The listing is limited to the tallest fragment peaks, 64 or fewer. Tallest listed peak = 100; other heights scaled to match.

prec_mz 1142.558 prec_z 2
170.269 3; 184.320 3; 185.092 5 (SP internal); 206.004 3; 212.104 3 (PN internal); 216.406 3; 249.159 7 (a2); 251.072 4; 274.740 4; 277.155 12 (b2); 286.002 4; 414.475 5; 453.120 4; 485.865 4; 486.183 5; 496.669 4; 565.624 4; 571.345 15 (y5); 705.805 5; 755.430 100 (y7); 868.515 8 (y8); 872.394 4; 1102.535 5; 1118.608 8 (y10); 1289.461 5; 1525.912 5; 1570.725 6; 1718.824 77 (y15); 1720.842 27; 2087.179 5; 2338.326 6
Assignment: LYTTSPNMEESYLPSPDVLK
Certainty: strong
Elemental formula: C102H158N22O35S; Monoisotopic mass: 2283.0981 Da; Intensity explained: 67%; Bond coverage: 6 of 19; Taxon: Mus musculus; Order taken from the database: L1-Y2, T3-S5, P6-E10, S11-Y12, P14-S15, P16-K20

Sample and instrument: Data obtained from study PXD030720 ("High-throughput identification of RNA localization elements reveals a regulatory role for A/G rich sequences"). The biological source of the sample is Mus musculus. Conditions of this sample: material: RNA pull-down eluate from differentiated neuronal cell lysate; extract: desthiobiotinylated RNA affinity purification. The digest was prepared with trypsin. Measured on Q Exactive HF. Peaks come from MaxQuant's processed lists, in which most multiply charged fragments are given as 1+.